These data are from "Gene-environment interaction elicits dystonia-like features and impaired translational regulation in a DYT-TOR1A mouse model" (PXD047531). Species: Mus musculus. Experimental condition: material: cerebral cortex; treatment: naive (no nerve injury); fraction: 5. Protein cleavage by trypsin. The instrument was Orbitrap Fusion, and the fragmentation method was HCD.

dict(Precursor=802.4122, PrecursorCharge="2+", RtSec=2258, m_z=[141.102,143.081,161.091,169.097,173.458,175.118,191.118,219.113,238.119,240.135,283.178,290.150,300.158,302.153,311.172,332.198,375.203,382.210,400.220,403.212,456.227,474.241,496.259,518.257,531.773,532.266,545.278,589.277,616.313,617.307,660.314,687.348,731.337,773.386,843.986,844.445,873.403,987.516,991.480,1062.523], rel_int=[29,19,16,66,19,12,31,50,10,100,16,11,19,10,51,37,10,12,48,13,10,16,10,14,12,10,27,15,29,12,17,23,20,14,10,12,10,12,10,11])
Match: AFLADPSAFAAAAPAAAA
Assignment confidence: 90%
Elemental formula: C74H110N18O22 | Monoisotopic mass: 1602.8042 Da | Mass error: +3.5 ppm | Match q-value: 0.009 | Specificity: one end was not made by the enzyme | Residues whose order the peaks leave open: A1-F2, A4-D5, P6-A8, F9-A10, P14-A16
Identified fragments:
ion	m/z
y2+	161.09
y5+	400.22
b2+	219.11
b3+	332.20
b5+	518.26
b8+	773.39
b10+	991.48
b11+	1062.52
y2-H2O+	143.08
a2+	191.12
int. AAP	240.14
int. AFA	290.15
int. LAD	300.16
int. AAAP	311.17